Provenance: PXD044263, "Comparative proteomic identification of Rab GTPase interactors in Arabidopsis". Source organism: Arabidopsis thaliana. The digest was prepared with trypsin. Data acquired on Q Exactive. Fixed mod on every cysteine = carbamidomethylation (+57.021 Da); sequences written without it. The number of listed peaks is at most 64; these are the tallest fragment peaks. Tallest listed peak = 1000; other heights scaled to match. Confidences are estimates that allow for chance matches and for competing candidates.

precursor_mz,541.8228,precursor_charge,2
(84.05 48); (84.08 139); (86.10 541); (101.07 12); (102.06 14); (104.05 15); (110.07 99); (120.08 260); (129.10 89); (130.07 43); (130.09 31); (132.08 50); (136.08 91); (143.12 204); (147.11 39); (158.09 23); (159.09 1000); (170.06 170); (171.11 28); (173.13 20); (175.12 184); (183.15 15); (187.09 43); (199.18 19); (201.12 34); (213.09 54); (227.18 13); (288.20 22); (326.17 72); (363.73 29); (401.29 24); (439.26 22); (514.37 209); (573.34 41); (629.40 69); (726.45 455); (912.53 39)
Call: GIWPDLLIR (prob. 99%)
Mods: none
Calculated mass: 1081.6284 Da
Explained intensity: 71%
Backbone bonds with an ion: 7 of 8
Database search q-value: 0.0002
Neutral mass: 1081.631 Da
Labelled peaks:
(84.05 48) [?]; (84.08 139) [?]; (86.10 541) [immonium L/I]; (101.07 12) [?]; (102.06 14) [?]; (104.05 15) [?]; (110.07 99) [?]; (120.08 260) [?]; (129.10 89) [?]; (130.07 43) [?]; (130.09 31) [?]; (132.08 50) [?]; (136.08 91) [?]; (143.12 204) [a2]; (147.11 39) [?]; (158.09 23) [y1-NH3]; (159.09 1000) [immonium W]; (170.06 170) [?]; (171.11 28) [b2]; (173.13 20) [?]; (175.12 184) [y1]; (183.15 15) [?]; (187.09 43) [?]; (199.18 19) [int(LL-CO)]; (201.12 34) [?]; (213.09 54) [int(PD)]; (227.18 13) [int(LL)]; (288.20 22) [y2]; (326.17 72) [int(PDL)]; (363.73 29) [y6++]; (401.29 24) [y3]; (439.26 22) [int(PDLL)]; (514.37 209) [y4]; (573.34 41) [?]; (629.40 69) [y5]; (726.45 455) [y6]; (912.53 39) [y7]